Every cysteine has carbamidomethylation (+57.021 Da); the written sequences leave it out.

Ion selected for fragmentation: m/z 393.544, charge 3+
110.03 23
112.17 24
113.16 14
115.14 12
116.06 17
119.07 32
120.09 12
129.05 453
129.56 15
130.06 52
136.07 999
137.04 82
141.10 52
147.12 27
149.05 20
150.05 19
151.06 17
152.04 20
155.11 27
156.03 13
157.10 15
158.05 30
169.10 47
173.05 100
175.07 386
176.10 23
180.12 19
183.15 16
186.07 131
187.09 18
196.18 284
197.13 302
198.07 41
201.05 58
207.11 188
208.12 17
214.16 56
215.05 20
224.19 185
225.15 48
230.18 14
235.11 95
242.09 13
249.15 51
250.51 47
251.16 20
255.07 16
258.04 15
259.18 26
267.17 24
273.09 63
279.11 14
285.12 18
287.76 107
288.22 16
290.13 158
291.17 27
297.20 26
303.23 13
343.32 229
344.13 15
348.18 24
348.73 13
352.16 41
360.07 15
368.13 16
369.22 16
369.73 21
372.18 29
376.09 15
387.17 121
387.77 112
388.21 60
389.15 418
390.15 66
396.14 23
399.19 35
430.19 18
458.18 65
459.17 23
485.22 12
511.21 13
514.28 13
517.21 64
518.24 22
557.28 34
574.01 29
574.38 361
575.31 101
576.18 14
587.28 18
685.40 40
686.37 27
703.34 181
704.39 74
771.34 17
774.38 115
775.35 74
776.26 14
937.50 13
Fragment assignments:
175.07 → y1 +R
290.13 → y2 +D
389.15 → y3 +V
574.38 → y5 +GK
287.76 → y5++
703.34 → y6 +E
352.16 → y6++
235.11 → y6+++
774.38 → y7 +A
158.05 → y1-NH3
273.09 → y2-NH3
372.18 → y3-NH3
557.28 → y5-NH3
343.32 → y6-H2O++
224.19 → b2-H2O
458.18 → b4-H2O
214.16 → a2
136.07 → imm Y
390.15 → y3 M+1
575.31 → y5 M+1
704.39 → y6 M+1
775.35 → y7 M+1
Possible sequences:
- QLYAEGKVDR - 99%
PTMs: none | Monoisotopic mass: 1177.6091 Da | Explained intensity: 53% | Source protein: Phosphogluconate dehydratase (edd, P0ADF7) | Observed mass: 1177.610 Da | Residues the ladder does not order: Q1-Y3, G6-K7

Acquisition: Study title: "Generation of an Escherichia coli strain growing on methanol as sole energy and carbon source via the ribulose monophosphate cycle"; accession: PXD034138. Species sampled: Escherichia coli. Recorded for this sample: material: cells. The digesting enzyme was trypsin. Acquired on Orbitrap Fusion Lumos. Expect fragment mass errors of up to 0.5 m/z.